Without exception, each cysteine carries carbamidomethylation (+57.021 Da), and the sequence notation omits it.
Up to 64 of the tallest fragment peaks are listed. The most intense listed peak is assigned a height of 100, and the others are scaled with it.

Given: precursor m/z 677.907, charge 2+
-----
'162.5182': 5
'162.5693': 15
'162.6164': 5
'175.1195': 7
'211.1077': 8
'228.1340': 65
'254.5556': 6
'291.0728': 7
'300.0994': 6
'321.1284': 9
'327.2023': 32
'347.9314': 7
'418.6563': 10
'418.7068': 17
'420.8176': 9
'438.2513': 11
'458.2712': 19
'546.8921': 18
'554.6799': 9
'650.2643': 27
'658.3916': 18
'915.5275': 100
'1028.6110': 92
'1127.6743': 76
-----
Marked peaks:
175.1195: y1
458.2712: y4
658.3916: y6
915.5275: y9
1028.6110: y10
1127.6743: y11
228.1340: b2
327.2023: b3
211.1077: b2-NH3
Peptide: VQVLGSLSIPVSR - confident, 99%
Formula: C60H107N17O18; Theoretical neutral mass: 1353.7980 Da; Share of listed intensity explained: 72%; Neutral mass: 1353.799 Da

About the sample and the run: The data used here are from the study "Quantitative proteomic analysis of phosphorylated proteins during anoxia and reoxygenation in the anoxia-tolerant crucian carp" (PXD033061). The sample material stems from Carassius carassius. Brain tissue lysed, acetone-precipitated, reduced, alkylated and trypsin-digested; phosphopeptides enriched on TiO2; nano-LC C18 50 cm, 180 min gradient; Q Exactive data-dependent top-10 HCD, label-free quantitation. Sample conditions: material: brain; extract: phosphopeptides (TiO2 enrichment). Digestion was done with trypsin. Instrument for these spectra: Q Exactive.